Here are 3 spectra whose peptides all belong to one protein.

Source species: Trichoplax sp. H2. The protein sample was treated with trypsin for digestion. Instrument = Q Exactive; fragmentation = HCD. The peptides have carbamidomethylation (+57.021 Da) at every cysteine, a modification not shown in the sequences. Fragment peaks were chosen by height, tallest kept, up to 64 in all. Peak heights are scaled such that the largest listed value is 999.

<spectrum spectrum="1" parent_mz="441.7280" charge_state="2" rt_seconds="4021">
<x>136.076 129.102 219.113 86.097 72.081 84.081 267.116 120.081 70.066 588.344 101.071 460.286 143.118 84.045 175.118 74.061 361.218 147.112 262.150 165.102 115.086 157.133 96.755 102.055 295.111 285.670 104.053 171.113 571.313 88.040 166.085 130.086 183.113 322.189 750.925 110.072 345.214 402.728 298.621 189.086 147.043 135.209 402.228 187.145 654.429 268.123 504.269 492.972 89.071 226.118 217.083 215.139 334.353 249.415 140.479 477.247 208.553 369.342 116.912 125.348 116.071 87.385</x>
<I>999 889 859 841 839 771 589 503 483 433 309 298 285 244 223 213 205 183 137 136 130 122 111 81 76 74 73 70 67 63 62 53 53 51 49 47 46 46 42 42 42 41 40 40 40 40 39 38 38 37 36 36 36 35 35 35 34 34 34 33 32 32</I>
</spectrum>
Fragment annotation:
- y1 +R, 175.118
- y2 +S, 262.150
- y3 +V, 361.218
- y4 +V, 460.286
- y5 +Q, 588.344
- b2 +YM, 295.111
- y5-NH3, 571.313
- y5-H2O²⁺, 285.670
- a2, 267.116
- V immonium, 72.081
- Q-NH3 immonium, 84.045
- Q immonium, 101.071
- M immonium, 104.053
- Y immonium, 136.076
Interpretation: YMQVVSR (very strong)

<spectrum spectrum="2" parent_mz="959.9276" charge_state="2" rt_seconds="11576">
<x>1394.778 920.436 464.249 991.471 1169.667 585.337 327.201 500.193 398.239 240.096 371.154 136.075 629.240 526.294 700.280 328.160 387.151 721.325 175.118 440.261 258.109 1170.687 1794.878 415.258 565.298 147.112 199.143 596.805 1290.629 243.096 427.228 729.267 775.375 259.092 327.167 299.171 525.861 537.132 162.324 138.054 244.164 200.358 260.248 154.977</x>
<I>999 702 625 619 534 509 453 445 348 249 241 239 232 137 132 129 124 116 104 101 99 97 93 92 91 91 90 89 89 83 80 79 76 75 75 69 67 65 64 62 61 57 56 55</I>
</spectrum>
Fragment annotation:
- y1 +K, 147.112
- y4 +PGY, 464.249
- y5 +T, 565.298
- y8 +PEE, 920.436
- y9 +A, 991.471
- y12 +ADI, 1290.629
- b2 +(ac)-AE, 243.096
- b3 +Q, 371.154
- b4 +E, 500.193
- b5 +E, 629.240
- b6 +A, 700.280
- int. EQ-H2O, 240.096
- int. EQ, 258.109
- int. EE, 259.092
- int. EQE, 387.151
- Y immonium, 136.075
Interpretation: (ac)-AEQEEADIAPEETPGYK (very strong)

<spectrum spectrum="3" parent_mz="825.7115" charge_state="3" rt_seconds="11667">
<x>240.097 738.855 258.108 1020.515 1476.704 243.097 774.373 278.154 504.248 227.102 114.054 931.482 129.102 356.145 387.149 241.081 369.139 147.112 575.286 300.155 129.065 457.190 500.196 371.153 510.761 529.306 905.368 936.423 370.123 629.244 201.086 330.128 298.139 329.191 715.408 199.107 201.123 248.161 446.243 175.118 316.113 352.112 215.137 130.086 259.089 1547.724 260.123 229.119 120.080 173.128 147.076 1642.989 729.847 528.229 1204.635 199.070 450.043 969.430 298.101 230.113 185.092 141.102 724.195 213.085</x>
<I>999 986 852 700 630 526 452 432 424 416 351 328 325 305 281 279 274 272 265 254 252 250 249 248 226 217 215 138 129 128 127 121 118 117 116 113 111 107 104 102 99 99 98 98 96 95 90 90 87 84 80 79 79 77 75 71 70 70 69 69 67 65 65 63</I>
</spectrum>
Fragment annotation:
- y1 +K, 147.112
- y2 +M, 278.154
- y4 +PE, 504.248
- y5 +A, 575.286
- y9, 1020.515
- y9²⁺, 510.761
- y13, 1476.704
- y13²⁺, 738.855
- y14 +A, 1547.724
- y14²⁺, 774.373
- b1 +(ac)-A, 114.054
- b2 +E, 243.097
- b3 +Q, 371.153
- b4 +E, 500.196
- b5 +E, 629.244
- y1-H2O, 129.102
- y1-NH3, 130.086
- y13-H2O²⁺, 729.847
- int. TP, 199.107
- int. EA, 201.086
- int. DI-CO, 201.123
- int. PE, 227.102
- int. DI, 229.119
- int. EQ-CO, 230.113
- int. EQ-H2O, 240.097
- int. EE-H2O, 241.081
- int. EQ, 258.108
- int. EE, 259.089
- int. EAD-H2O, 298.101
- int. APE, 298.139
- int. ADI, 300.155
- int. EAD, 316.113
- int. EEA, 330.128
- int. PEE, 356.145
- int. EQE-H2O, 369.139
- int. EQE, 387.149
- int. PEET, 457.190
Interpretation: (ac)-AEQEEADIAPEETPGYKAPEMK (very strong)

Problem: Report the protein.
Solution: Rho GDP-dissociation inhibitor 3 (TRIADDRAFT_63598, B3RMN3, Trichoplax adhaerens).

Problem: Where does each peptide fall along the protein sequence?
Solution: AEQEEADIAPEETPGYK (2-18), AEQEEADIAPEETPGYKAPEMK (2-23), YMQVVSR (121-127).

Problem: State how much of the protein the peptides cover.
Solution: Together they cover 29 out of 196 residues (15%).